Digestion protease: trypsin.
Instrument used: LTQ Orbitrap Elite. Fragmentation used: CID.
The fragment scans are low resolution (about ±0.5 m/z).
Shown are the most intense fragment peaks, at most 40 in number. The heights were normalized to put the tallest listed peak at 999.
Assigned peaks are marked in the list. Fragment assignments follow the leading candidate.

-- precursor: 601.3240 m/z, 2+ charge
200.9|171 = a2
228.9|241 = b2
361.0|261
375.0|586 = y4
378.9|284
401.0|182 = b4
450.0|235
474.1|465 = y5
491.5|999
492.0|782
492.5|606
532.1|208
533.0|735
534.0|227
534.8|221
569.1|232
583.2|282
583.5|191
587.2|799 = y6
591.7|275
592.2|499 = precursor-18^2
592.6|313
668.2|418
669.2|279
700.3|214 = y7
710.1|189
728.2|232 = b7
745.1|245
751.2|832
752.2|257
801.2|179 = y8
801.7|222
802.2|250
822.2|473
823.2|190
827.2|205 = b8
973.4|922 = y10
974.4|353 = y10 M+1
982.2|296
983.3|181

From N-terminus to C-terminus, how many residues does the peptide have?
Residue count: 12.

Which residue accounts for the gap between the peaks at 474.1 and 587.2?
The difference is 113.1, which corresponds to leucine or isoleucine (L/I), residue mass 113.1.

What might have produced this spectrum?
- VEGDTIIVGNGK: near certain, 99%

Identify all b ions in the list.
b2, b4, b7 and b8.

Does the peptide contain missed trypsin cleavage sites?
Count: 0.

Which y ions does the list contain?
y4, y5, y6, y7, y8 and y10.

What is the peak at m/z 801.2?
m/z 801.2, ion y8, the last 8 residues (TIIVGNGK), charge 1+.